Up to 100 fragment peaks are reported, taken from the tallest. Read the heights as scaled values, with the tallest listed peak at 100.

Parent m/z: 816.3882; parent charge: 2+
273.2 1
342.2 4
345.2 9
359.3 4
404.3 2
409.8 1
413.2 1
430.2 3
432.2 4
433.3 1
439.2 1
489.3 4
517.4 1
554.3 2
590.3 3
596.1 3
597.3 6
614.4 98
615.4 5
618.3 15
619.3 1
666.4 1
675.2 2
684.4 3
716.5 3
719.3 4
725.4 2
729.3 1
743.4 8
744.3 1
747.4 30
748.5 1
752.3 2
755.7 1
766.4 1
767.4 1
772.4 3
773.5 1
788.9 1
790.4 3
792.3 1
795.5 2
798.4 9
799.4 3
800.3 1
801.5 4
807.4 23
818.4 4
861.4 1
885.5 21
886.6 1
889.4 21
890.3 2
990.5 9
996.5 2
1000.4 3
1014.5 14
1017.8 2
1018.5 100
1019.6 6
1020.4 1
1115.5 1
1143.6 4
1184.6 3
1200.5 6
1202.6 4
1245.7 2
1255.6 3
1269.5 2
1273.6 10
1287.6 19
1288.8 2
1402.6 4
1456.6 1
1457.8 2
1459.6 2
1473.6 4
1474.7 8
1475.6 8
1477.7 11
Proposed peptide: (tmt)-DSGEEAAEPSAPSR (confidence 0.99)
Chemical formula: C63[13C]4H107N18[15N]O28 | Error: -1.2 ppm | Source protein: Nuclear factor NF-kappa-B p100 subunit (NFKB2, Q00653) | Organism: Homo sapiens | Order not fixed by the main ion series: P12-S13
Annotation:
| m/z | ion |
|---|---|
| 359.3 | y(3) +PSR |
| 430.2 | y(4) +A |
| 614.4 | y(6) +PS |
| 743.4 | y(7) +E |
| 885.5 | y(9) +AA |
| 1014.5 | y(10) +E |
| 1143.6 | y(11) +E |
| 1200.5 | y(12) +G |
| 1287.6 | y(13) +S |
| 345.2 | b(1) +(tmt)-D |
| 432.2 | b(2) +S |
| 489.3 | b(3) +G |
| 618.3 | b(4) +E |
| 747.4 | b(5) +E |
| 818.4 | b(6) +A |
| 889.4 | b(7) +A |
| 1018.5 | b(8) +E |
| 1115.5 | b(9) +P |
| 1202.6 | b(10) +S |
| 1273.6 | b(11) +A |
| 1457.8 | b(13) +PS |
| 342.2 | y(3)-NH3 |
| 597.3 | y(6)-NH3 |
| 996.5 | y(10)-H2O |
| 1000.4 | b(8)-H2O |
| 1184.6 | b(10)-H2O |
| 1255.6 | b(11)-H2O |
| 404.3 | a(2) |
| 590.3 | a(4) |
| 719.3 | a(5) |
| 790.4 | a(6) |
| 990.5 | a(8) |
| 1245.7 | a(11) |
| 807.4 | p-H2O 2+ |
| 433.3 | b(2) isotope |
| 615.4 | y(6) isotope |
| 619.3 | b(4) isotope |
| 744.3 | y(7) isotope |
| 748.5 | b(5) isotope |
| 886.6 | y(9) isotope |
| 890.3 | b(7) isotope |
| 1019.6 | b(8) isotope |
| 1288.8 | y(13) isotope |

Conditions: The material is from Homo sapiens. Sample conditions: fraction: 2. Proteolysis: trypsin. Measured on Orbitrap Fusion Lumos (CID). The fragment scans are low resolution (about ±0.5 m/z).